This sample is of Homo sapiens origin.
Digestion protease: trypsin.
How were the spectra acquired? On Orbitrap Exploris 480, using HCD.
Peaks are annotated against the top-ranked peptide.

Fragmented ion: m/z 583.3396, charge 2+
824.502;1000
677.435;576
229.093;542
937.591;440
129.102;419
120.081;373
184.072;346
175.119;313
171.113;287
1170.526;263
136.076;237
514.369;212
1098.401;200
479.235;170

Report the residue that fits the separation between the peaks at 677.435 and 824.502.
Peak-to-peak difference 147.067; matches phenylalanine (F), residue mass 147.068.

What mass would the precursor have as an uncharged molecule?
Subtract 1.00728 from the m/z and multiply the result by 2: 1164.665 Da.

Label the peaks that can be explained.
{"y1": 175.119, "y4": 514.369, "y5": 677.435, "y6": 824.502, "y7": 937.591, "b2": 229.093, "F immonium": 120.081, "Y immonium": 136.076}

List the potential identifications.
NNIFYILLR (0.99)

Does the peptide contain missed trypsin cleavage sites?
No missed cleavages.

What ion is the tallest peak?
m/z 824.502 is y6: the last 6 residues (FYILLR), charge 1+.